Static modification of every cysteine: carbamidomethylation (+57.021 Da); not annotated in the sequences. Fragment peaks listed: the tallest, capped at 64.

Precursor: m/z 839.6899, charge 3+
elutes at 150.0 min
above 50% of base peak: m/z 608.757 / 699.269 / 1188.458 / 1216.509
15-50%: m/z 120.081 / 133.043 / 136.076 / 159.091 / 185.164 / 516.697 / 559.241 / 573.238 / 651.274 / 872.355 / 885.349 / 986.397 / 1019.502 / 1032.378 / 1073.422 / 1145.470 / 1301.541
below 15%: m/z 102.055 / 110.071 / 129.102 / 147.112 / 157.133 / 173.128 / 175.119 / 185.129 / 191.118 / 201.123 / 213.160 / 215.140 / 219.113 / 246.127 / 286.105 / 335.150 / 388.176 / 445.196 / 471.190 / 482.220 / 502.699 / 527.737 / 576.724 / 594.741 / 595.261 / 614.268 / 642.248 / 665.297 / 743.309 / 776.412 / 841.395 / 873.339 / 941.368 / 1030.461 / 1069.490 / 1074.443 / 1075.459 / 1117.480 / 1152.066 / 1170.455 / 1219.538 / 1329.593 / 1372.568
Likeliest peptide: ACRPEEECLALN[Deamidated]STWGCFCR
Confidence: confident
Modifications: deamidation on N12; Molecular formula: C103H157N31O35S4; Calculated mass: 2516.0341 Da; Matched intensity: 71%; Cleavages seen: 16 of 19; From protein: Pancreatic secretory granule membrane major glycoprotein GP2 (GP2, P55259); Taxon: Homo sapiens; Observed mass: 2516.048 Da; Residues whose order the peaks leave open: A1-R3, P4-E5
Annotated peaks:
175.119: y1
335.150: y2
482.220: y3
642.248: y4
699.269: y5
885.349: y6
986.397: y7
1073.422: y8
1188.458: y9
1301.541: y10
651.274: y10^2
1372.568: y11
388.176: b3
614.268: b5
743.309: b6
872.355: b7
1032.378: b8
516.697: b8^2
1145.470: b9
573.238: b9^2
1216.509: b10
608.757: b10^2
1329.593: b11
665.297: b11^2
1170.455: y9-H2O
1117.480: a9
157.133: internal-LA-CO
185.129: internal-LA
102.055: immonium E
120.081: immonium F
133.043: immonium C(cam)
159.091: immonium W

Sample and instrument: Source organism: Homo sapiens. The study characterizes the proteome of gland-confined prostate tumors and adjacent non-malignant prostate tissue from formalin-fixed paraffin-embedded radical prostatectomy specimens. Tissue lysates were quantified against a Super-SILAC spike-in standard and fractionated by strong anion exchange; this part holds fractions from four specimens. Experimental condition: material: prostate tissue (FFPE); method: Super-SILAC spike-in, Q Exactive; extract: whole cell protein extract, FASP, SAX fractionated. The peptides come from proteins digested with trypsin. The fragmentation method was HCD.